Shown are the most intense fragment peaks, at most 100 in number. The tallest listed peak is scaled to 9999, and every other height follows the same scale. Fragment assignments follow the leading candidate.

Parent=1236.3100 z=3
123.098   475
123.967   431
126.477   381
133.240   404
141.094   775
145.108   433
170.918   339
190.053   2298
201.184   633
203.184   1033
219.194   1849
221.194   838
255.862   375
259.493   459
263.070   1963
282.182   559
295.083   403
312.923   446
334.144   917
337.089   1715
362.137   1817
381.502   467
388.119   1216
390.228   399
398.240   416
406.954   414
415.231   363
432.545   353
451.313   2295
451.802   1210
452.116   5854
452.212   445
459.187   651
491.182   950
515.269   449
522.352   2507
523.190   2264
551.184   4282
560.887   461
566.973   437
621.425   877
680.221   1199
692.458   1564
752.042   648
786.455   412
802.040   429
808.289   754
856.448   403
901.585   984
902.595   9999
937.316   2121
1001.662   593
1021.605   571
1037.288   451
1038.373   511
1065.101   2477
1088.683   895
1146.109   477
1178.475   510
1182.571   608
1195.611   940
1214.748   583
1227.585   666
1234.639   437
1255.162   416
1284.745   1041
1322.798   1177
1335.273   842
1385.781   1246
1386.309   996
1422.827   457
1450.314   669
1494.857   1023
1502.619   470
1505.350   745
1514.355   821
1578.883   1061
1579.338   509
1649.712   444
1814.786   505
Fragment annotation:
451.313 y1
522.352 y2
621.425 y3
692.458 y4
902.595 y6
451.802 y6++
1001.662 y7
1088.683 y8
1322.798 y10
1494.857 y12
1021.605 y14++
1065.101 y15++
1284.745 y19++
1335.273 y20++
1385.781 y21++
1450.314 y22++
1514.355 y23++
1578.883 y24++
190.053 b1
337.089 b2
452.116 b3
551.184 b4
680.221 b5
808.289 b6
937.316 b7
1038.373 b8
1505.350 y23-H2O++
388.119 b3-CH4SO
1227.585 b19-H2O++
523.190 a4
263.070 int M[+15.9949]D
282.182 int PLA
362.137 int M[+15.9949]DV
491.182 int M[+15.9949]DVE
Best hit: [+42.0106]-M[+15.9949]M[+15.9949]DVEQETTVNLISK[+304.2054]DGDSFSVPLAVAK[+304.2054], 0.99
Mods: acetylation on the N-terminus, oxidation on M1, oxidation on M2, an iTRAQ 8-plex tag on K15 and an iTRAQ 8-plex tag on K28
Monoisotopic mass: 3705.8943 Da
Intensity explained: 70%
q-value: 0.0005
From protein: Uncharacterized protein (Skp1_1, B7FNR9)
Taxon: Phaeodactylum tricornutum
Precursor neutral mass: 3705.908 Da
Residues whose order the peaks leave open: V10-I13, K15-D16, G17-D18, S19-F20, P23-L24

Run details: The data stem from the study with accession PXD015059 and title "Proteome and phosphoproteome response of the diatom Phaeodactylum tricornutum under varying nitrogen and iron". Origin (species): Phaeodactylum tricornutum. The diatom Phaeodactylum tricornutum was grown under varying iron levels over a diel cycle, or under short-term nitrogen changes with different nitrogen sources. The proteome and phosphoproteome were profiled with iTRAQ labelling to find phosphorylation changes tied to nutrient status. Recorded for this sample: material: cells. Protease: trypsin. Run on LTQ Orbitrap Velos.